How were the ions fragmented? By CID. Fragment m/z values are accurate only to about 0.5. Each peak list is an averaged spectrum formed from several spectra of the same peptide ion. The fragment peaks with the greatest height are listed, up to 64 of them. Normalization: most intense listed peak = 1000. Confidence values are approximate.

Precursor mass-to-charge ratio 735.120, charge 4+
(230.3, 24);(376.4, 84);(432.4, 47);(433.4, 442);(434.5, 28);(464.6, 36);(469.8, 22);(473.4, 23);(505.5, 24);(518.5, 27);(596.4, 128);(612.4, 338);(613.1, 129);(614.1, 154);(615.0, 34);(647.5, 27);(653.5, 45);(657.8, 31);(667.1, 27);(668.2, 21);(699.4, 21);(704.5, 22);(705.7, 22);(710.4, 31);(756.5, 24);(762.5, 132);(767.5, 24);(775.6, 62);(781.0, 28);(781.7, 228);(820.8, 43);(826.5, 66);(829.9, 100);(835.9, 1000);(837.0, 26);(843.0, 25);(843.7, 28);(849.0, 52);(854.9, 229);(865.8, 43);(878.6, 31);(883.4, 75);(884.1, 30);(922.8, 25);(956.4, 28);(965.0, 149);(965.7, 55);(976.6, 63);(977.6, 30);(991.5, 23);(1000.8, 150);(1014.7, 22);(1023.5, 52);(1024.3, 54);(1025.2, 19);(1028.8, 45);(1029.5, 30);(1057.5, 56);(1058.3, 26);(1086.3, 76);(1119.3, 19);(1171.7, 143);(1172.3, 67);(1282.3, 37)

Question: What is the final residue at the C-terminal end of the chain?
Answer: Lysine [K].

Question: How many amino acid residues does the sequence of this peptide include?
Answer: 26 residues.

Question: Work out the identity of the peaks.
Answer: y2 at 433.4, b9++ at 612.4, b13-H2O++ at 781.7, b17++ at 1000.8, b16++ at 965.0, b23++ at 1171.7, y3 at 596.4, y1 at 376.4, b20++ at 1086.3, y4 at 653.5, y5 at 710.4, y2 13C at 434.5, y6 at 767.5

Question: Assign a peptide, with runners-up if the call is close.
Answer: [TMT6plex]-GTGGGYGSK[TMT6plex]PSGDDAYAGGGGGGYGK[TMT6plex]
Posterior probability: 0.99

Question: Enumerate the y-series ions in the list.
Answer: y1, y2, y3, y4, y5 and y6.

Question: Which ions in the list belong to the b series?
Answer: b9, b16, b17, b20 and b23.

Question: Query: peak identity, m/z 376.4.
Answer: m/z 376.4 is identified as y1, representing the last residue (K), charge 1+.